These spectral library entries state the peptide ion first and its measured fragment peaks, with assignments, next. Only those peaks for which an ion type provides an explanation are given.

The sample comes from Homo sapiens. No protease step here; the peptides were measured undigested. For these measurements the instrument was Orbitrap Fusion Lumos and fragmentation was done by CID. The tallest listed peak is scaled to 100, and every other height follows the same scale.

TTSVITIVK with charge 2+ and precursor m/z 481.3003
175.1077 9 a2
185.0919 7 b2-H2O
203.1025 24 b2
246.1810 2 y2
272.1239 5 b3-H2O
359.2651 2 y3
371.1920 8 b4-H2O
371.2466 12 y7-H2O++
380.2521 2 y7++
389.2028 4 b4
460.3126 12 y4
502.2876 3 b5
573.3967 23 y5
672.4654 12 y6
741.4870 12 y7-H2O
759.4970 100 y7
797.4755 2 b8-H2O
815.4905 2 b8
Match confidence: confident

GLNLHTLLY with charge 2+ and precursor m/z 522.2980
182.0813 33 y1
295.1652 21 y2
423.2487 5 b8-NH3++
431.7607 10 b8++
535.2981 4 b5
731.4193 3 b7-H2O
749.4323 29 b7
844.4991 3 b8-H2O
862.5154 100 b8
873.4839 6 y7
Match confidence: confident

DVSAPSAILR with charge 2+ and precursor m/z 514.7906
169.0970 2 internal-AP
187.1077 27 a2
215.1026 20 b2
284.1240 8 b3-H2O
288.2030 4 y2
302.1343 6 b3
327.1661 2 internal-APSA
328.7079 7 y6++
355.1609 41 b4-H2O
373.1715 14 b4
398.7368 3 y8-H2O++
401.2867 3 y3
407.7424 4 y8++
472.3250 2 y4
505.7871 2 prec-H2O++
559.3571 2 y5
656.4092 100 y6
727.4468 11 y7
741.3776 3 b8
814.4784 85 y8
Match confidence: confident

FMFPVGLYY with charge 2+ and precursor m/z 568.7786
182.0810 5 y1
279.1159 10 b2
345.1441 86 y2
426.1845 45 b3
515.2537 31 y4
622.3055 33 b5
679.3287 5 b6
711.3713 70 y6
792.4116 100 b7
955.4724 30 b8
Match confidence: confident